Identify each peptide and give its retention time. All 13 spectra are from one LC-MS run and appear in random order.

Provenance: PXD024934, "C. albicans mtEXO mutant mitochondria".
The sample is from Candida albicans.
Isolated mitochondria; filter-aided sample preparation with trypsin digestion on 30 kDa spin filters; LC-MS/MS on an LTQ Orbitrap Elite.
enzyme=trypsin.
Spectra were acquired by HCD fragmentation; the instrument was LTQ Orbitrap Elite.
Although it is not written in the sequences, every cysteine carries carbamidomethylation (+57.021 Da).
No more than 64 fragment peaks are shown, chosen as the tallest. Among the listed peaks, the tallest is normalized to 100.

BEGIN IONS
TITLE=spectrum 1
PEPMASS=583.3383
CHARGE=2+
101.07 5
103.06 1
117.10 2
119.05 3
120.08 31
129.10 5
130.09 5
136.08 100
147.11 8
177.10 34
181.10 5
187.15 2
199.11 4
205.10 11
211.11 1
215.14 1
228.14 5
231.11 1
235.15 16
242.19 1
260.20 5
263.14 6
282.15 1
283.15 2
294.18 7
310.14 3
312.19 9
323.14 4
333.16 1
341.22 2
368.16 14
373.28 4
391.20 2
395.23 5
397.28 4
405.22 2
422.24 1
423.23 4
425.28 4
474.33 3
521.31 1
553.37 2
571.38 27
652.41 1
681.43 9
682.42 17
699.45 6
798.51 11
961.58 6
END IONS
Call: GFYVQPTLIK (prob. 0.99)
What each peak is: {"immonium Y": 136.08, "a2": 177.10, "immonium F": 120.08, "y5": 571.38, "y6-NH3": 682.42, "internal YV-CO": 235.15, "b3": 368.16, "b2": 205.10, "y7": 798.51, "y6-H2O": 681.43, "internal PTL": 312.19, "y1": 147.11, "internal PTL-H2O": 294.18, "y8": 961.58, "y6": 699.45, "internal YV": 263.14, "y1-H2O": 129.10, "y2": 260.20, "immonium Q": 101.07, "y1-NH3": 130.09, "internal PT-H2O": 181.10, "internal VQ": 228.14, "internal PTLI": 425.28, "y3": 373.28, "internal PT": 199.11, "y4": 474.33, "internal YVQ": 391.20, "y6-H2O++": 341.22, "internal TL-CO": 187.15, "y5-H2O": 553.37, "y2-H2O": 242.19, "internal TL": 215.14}
Elution time: 90.9 minutes

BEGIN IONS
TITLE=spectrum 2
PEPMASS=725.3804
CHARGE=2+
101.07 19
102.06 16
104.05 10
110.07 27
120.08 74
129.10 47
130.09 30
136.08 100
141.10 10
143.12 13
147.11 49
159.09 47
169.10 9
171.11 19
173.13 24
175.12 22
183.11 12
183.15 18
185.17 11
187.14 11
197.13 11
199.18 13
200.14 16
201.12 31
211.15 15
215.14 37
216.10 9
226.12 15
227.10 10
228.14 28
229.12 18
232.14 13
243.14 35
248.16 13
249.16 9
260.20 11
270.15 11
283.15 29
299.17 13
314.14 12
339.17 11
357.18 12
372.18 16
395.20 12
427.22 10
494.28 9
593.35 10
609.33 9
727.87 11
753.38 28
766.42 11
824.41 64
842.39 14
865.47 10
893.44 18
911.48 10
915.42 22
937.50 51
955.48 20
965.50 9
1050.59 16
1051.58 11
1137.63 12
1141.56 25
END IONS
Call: LEELNELFVDTK (prob. 0.99)
What each peak is: {"immonium F": 120.08, "b7-NH3": 824.41, "y1": 147.11, "y1-H2O": 129.10, "a2": 215.14, "b2": 243.14, "y1-NH3": 130.09, "b3": 372.18, "immonium E": 102.06, "y2": 248.16, "internal ELN": 357.18, "internal ELN-H2O": 339.17, "y5": 609.33, "y8": 965.50}
Elution time: 113.8 minutes

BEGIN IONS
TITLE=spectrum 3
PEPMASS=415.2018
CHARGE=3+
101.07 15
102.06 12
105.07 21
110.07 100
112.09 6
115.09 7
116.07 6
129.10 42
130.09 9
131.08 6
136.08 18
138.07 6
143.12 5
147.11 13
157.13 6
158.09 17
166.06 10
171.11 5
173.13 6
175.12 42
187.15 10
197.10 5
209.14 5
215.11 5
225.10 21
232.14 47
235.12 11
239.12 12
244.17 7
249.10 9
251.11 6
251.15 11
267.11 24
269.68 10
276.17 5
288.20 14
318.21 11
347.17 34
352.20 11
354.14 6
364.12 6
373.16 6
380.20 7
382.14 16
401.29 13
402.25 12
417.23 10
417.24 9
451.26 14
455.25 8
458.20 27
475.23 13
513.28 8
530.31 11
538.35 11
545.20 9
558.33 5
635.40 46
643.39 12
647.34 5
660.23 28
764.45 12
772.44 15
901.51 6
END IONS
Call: SCSHELQNLR (prob. 0.99)
What each peak is: {"immonium H": 110.07, "y1": 175.12, "y1-NH3": 158.09, "y6": 772.44, "immonium Q": 101.07, "y2": 288.20, "y5": 643.39, "y3": 402.25, "immonium E": 102.06, "y4": 530.31, "y7++": 455.25, "y4-NH3": 513.28, "internal HEL": 380.20, "internal SHE": 354.14, "immonium R-NH3": 112.09}
Likely co-fragmented peptide: KTLHEPHILR, 3+, precursor 415.25. Ions: y3 401.29, y4 538.35, y5 635.40, y6 764.45, y7 901.51
Elution time: 31.6 minutes

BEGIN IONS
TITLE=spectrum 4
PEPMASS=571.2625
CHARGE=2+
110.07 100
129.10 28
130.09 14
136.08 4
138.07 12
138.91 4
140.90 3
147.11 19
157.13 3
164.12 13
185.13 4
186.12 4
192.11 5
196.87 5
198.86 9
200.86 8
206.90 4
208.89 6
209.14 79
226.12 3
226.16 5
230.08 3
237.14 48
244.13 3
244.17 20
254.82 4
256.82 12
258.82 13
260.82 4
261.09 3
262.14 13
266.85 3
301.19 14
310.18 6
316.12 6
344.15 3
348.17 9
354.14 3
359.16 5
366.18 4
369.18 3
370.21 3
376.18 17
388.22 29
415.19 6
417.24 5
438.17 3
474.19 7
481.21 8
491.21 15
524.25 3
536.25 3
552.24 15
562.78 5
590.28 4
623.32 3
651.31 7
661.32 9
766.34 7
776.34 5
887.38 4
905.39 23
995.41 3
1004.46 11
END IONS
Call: HVEDAVDNDK (prob. 0.99)
What each peak is: {"immonium H": 110.07, "a2": 209.14, "b2": 237.14, "y1-H2O": 129.10, "y8": 905.39, "y1": 147.11, "y3": 376.18, "b5": 552.24, "y4": 491.21, "y1-NH3": 130.09, "y2": 262.14, "y9": 1004.46, "y6": 661.32, "b3-H2O": 348.17, "b4": 481.21, "b7": 766.34, "b6": 651.31, "y4-NH3": 474.19, "internal EDA": 316.12, "internal VEDA": 415.19, "y7": 776.34, "y3-NH3": 359.16, "y8-H2O": 887.38, "b3": 366.18, "y5": 590.28, "b9": 995.41, "internal VED": 344.15, "y2-H2O": 244.13, "a5": 524.25, "internal DN": 230.08, "a6": 623.32}
Elution time: 19.0 minutes

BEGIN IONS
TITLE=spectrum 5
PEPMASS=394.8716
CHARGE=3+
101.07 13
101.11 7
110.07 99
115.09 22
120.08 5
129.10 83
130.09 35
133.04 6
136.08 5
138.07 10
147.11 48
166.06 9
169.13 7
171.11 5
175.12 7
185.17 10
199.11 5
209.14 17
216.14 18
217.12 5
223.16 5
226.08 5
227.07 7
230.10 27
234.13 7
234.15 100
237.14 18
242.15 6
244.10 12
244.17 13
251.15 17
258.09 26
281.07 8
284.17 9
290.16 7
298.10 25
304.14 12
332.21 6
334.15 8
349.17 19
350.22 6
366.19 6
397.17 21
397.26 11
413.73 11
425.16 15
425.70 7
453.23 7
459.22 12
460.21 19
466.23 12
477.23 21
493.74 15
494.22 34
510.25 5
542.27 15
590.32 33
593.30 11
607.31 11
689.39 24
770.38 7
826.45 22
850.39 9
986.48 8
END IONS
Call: VPCHVIQDSK (prob. 0.99)
What each peak is: {"y2": 234.15, "immonium H": 110.07, "y1-H2O": 129.10, "y1": 147.11, "y1-NH3": 130.09, "b4": 494.22, "y5": 590.32, "internal PC-CO": 230.10, "internal PC": 258.09, "internal CH": 298.10, "y6": 689.39, "y7": 826.45, "y4": 477.23, "internal CHV": 397.17, "y4-NH3": 460.21, "y3": 349.17, "internal HV": 237.14, "y2-H2O": 216.14, "internal HV-CO": 209.14, "y8++": 493.74, "y9++": 542.27, "immonium Q": 101.07, "b8-H2O++": 466.23, "y4-H2O": 459.22, "internal QD": 244.10, "y7++": 413.73, "internal PCHVI": 607.31, "y8": 986.48, "immonium K": 101.11, "a2": 169.13, "internal HVI": 350.22, "internal IQ": 242.15, "immonium C(cam)": 133.04, "internal CHVI": 510.25, "y2-NH3": 217.12}
Elution time: 27.3 minutes

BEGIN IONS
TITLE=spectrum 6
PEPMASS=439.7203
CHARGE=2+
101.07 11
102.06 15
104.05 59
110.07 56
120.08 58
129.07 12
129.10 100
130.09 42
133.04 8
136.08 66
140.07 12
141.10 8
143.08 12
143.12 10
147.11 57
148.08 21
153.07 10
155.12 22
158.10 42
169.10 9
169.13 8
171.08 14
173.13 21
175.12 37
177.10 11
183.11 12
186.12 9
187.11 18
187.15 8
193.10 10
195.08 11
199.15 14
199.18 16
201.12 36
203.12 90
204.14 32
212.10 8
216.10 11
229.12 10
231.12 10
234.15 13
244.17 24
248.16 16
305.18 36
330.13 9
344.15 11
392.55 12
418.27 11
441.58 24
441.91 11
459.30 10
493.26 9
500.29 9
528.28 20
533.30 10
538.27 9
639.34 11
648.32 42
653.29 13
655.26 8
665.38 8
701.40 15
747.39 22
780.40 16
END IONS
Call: MVDDLTGK (prob. 0.99)
What each peak is: {"y1-H2O": 129.10, "a2": 203.12, "immonium M": 104.05, "y1": 147.11, "y6": 648.32, "y1-NH3": 130.09, "y3": 305.18, "y4-NH3++": 201.12, "y2": 204.14, "y7": 747.39, "y2-NH3": 187.11, "y4": 418.27, "internal DDL": 344.15, "b2": 231.12, "y5": 533.30, "internal VDD": 330.13, "y2-H2O": 186.12}
Elution time: 37.5 minutes

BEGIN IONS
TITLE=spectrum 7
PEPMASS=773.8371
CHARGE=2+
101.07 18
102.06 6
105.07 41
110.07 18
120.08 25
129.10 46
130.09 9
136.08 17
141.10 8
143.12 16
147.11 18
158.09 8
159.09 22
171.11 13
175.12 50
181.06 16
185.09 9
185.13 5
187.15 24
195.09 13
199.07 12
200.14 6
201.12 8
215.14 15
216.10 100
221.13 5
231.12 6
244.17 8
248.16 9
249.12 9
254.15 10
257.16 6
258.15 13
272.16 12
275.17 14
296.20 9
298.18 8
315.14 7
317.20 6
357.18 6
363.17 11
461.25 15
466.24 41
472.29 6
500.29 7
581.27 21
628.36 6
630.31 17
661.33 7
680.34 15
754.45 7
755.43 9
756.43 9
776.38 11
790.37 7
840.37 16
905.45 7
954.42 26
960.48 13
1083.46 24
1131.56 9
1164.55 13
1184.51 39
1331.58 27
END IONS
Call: SQFTENCVDGSFR (prob. 0.99)
What each peak is: {"b2": 216.10, "y1": 175.12, "y4": 466.24, "y10": 1184.51, "y11": 1331.58, "y8": 954.42, "immonium F": 120.08, "y9": 1083.46, "y5": 581.27, "immonium Q": 101.07, "y7": 840.37, "y6": 680.34, "b2-NH3": 199.07, "b3": 363.17, "internal FT": 249.12, "y1-NH3": 158.09, "internal FT-H2O": 231.12, "immonium E": 102.06, "internal FT-CO": 221.13}
Elution time: 64.9 minutes

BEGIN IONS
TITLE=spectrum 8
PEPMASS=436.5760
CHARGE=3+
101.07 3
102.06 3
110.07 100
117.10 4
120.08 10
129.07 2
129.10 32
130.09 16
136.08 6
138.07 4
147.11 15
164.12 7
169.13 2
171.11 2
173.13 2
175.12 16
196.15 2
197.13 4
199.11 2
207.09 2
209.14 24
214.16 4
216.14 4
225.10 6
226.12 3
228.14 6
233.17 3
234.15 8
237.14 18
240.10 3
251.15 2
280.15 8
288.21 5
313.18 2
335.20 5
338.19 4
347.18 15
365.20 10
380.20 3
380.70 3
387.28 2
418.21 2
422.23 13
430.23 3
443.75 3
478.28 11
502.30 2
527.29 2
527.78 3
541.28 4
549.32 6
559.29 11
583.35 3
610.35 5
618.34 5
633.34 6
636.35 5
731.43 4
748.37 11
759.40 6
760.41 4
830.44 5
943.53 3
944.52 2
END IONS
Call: HVQLASLHSTSK (prob. 0.99)
What each peak is: {"immonium H": 110.07, "y1-H2O": 129.10, "a2": 209.14, "b2": 237.14, "y1-NH3": 130.09, "y1": 147.11, "b3-H2O": 347.18, "y4": 422.23, "b4": 478.28, "y5": 559.29, "b3": 365.20, "y2": 234.15, "y5++": 280.15, "internal HS": 225.10, "b5": 549.32, "internal VQ": 228.14, "y7": 759.40, "y8": 830.44, "b6": 636.35, "b6-H2O": 618.34, "y3": 335.20, "y2-H2O": 216.14, "y5-H2O": 541.28, "b7-H2O": 731.43, "internal SLH": 338.19, "y10-NH3++": 527.78, "y9": 943.53, "y7++": 380.20, "b8++": 443.75, "immonium Q": 101.07, "internal HS-H2O": 207.09, "y10-H2O++": 527.29, "internal LH": 251.15}
Elution time: 30.4 minutes

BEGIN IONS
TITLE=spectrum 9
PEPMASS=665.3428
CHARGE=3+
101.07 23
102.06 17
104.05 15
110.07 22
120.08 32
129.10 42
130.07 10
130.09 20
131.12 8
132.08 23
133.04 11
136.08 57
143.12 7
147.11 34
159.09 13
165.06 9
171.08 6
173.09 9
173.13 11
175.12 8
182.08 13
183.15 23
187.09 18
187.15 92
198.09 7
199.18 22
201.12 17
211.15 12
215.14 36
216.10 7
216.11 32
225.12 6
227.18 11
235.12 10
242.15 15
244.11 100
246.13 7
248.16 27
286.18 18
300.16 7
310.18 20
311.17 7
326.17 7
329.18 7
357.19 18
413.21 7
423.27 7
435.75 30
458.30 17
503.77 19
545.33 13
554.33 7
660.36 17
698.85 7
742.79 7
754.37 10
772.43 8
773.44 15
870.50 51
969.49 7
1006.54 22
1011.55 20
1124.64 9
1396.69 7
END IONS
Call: GWIIQSSTDPHSYVLYK (prob. 0.99)
What each peak is: {"b2": 244.11, "immonium Y": 136.08, "y1-H2O": 129.10, "y1": 147.11, "a2": 216.11, "immonium Q": 101.07, "y8": 1006.54, "immonium H": 110.07, "y1-NH3": 130.09, "y2": 310.18, "y8++": 503.77, "b3": 357.19, "immonium W": 159.09, "y13-NH3++": 754.37, "y6": 772.43, "internal IQS-H2O": 311.17, "y12++": 698.85, "internal IQS": 329.18, "y3": 423.27, "y12": 1396.69}
Elution time: 104.0 minutes

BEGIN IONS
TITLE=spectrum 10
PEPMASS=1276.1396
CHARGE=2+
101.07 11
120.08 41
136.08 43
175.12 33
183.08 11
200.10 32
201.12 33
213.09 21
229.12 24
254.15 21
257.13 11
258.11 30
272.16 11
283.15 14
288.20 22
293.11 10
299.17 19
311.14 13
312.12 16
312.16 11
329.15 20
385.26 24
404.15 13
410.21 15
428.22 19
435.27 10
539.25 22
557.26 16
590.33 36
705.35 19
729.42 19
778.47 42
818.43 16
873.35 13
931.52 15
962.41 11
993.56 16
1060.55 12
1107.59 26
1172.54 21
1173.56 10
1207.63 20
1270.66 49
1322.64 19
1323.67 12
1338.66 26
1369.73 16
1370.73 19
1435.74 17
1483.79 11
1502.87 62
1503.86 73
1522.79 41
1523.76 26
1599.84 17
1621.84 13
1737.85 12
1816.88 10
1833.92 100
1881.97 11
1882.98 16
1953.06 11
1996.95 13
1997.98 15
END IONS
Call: FYTEEGNLDLVYNNTPVFFIR (prob. 0.99)
What each peak is: {"y10": 1270.66, "immonium Y": 136.08, "y6": 778.47, "immonium F": 120.08, "y1": 175.12, "y9": 1107.59, "y2": 288.20, "y11 13C": 1370.73, "y11": 1369.73, "y8": 993.56, "a2": 283.15, "b2": 311.14, "y3": 435.27}
Likely co-fragmented peptide: EVAQEYPDVSLDFELLDNTSLR, 2+, precursor 1277.13. Ions: b2 229.12, b4 428.22, b5 557.26, y5 590.33, y6 705.35, y10 1207.63, y12 1435.74, y13 1522.79, y16 1833.92
Elution time: 161.0 minutes

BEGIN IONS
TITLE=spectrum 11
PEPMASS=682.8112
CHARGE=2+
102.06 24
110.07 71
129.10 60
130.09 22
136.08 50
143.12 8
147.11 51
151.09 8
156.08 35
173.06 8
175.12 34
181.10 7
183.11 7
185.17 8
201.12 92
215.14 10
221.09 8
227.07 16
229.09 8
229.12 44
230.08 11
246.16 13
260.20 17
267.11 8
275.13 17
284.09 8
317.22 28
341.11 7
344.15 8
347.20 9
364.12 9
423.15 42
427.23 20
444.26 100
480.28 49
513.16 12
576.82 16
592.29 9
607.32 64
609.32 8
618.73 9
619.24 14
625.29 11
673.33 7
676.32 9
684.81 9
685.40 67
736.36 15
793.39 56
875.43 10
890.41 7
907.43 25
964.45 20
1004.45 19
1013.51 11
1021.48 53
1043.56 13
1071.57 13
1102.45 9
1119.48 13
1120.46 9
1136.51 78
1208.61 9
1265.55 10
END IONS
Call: VEDGGNGEYPTAR (prob. 0.99)
What each peak is: {"y4": 444.26, "a2": 201.12, "y11": 1136.51, "y5": 607.32, "y7": 793.39, "y10": 1021.48, "immonium Y": 136.08, "b2": 229.12, "y1": 175.12, "y8": 907.43, "immonium E": 102.06, "y9": 964.45, "y4-NH3": 427.23, "y10-NH3": 1004.45, "y6": 736.36, "b11": 1119.48, "y2": 246.16, "internal DGG": 230.08, "y12": 1265.55, "y3": 347.20, "b11-NH3": 1102.45, "internal GGN": 229.09, "internal DG": 173.06, "b3": 344.15, "y8-NH3": 890.41}
Elution time: 29.9 minutes

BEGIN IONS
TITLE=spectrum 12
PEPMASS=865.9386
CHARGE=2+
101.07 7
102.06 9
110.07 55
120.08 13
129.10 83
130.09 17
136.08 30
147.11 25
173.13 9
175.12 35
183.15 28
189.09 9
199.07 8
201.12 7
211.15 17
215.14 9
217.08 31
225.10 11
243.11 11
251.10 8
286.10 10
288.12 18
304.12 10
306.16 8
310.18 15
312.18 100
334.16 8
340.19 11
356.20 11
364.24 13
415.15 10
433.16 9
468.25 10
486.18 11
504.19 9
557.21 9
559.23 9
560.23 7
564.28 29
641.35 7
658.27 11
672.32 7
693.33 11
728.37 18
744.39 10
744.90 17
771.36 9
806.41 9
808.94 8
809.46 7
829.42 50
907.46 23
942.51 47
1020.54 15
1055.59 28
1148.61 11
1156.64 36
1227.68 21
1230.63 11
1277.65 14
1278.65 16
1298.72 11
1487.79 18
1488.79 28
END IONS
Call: TDSEAATLITSTIDHR (prob. 0.99)
What each peak is: {"y2": 312.18, "immonium H": 110.07, "y7": 829.42, "y8": 942.51, "y10": 1156.64, "y1": 175.12, "b2": 217.08, "y9": 1055.59, "y11": 1227.68, "internal SEA": 288.12, "y6": 728.37, "b5-H2O": 486.18, "y12": 1298.72, "b7-H2O": 658.27, "b3": 304.12, "b3-H2O": 286.10, "b4-H2O": 415.15, "y15-H2O++": 806.41, "b8-H2O": 771.36, "a2": 189.09, "internal TL": 215.14, "b5": 504.19, "b4": 433.16, "immonium E": 102.06, "b2-H2O": 199.07}
Elution time: 92.9 minutes

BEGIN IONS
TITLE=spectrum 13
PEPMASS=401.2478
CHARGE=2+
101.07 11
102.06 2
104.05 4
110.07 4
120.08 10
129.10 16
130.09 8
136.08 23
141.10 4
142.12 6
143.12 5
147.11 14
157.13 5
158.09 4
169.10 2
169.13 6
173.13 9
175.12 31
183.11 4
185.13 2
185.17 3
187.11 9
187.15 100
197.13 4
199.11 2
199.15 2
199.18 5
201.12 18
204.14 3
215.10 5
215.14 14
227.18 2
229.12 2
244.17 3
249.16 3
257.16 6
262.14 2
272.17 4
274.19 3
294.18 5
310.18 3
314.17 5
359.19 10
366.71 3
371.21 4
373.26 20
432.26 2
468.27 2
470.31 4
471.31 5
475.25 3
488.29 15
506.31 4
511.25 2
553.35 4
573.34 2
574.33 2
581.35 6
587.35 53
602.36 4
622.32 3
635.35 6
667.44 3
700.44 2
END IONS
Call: TIVDVVR (prob. 0.99)
What each peak is: {"a2": 187.15, "y5": 587.35, "y1": 175.12, "y3": 373.26, "y4": 488.29, "b2": 215.14, "internal VD-CO": 187.11, "y2-NH3": 257.16, "internal VDV": 314.17, "internal VD": 215.10, "y5++": 294.18, "b2-H2O": 197.13, "y1-NH3": 158.09, "y2": 274.19, "internal VV": 199.15, "y6": 700.44}
Elution time: 51.9 minutes